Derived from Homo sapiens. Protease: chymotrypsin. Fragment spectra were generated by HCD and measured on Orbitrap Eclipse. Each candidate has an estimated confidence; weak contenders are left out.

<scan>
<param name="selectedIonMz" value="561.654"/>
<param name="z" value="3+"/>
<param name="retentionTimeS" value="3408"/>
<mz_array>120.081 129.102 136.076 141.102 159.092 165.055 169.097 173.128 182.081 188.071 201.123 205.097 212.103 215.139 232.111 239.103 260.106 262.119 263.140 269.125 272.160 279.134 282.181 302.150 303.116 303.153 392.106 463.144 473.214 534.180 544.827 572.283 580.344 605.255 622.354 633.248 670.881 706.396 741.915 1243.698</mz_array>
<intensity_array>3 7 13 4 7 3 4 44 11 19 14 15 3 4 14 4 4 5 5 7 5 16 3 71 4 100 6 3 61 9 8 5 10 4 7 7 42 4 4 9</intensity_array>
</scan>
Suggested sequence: SLAAPPALEKKPQVAY
Posterior probability: 90%
Elemental formula: C78H127N19O22
Monoisotopic mass: 1681.9403 Da
Share of listed intensity explained: 29%
Bonds covered: 5 of 15
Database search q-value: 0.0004
Organism: Homo sapiens
Peptide ends: one end was not made by the enzyme
Order taken from the database: S1-L2, P6-A15
Annotated peaks:
Imm-Y: 136.076
a2: 173.128
y1: 182.081
b2: 201.123
b3: 272.160
int. PAL: 282.181
b11-18(2+): 544.827
y11(2+): 622.354
y12(2+): 670.881
y13(2+): 706.396
y14(2+): 741.915
y11: 1243.698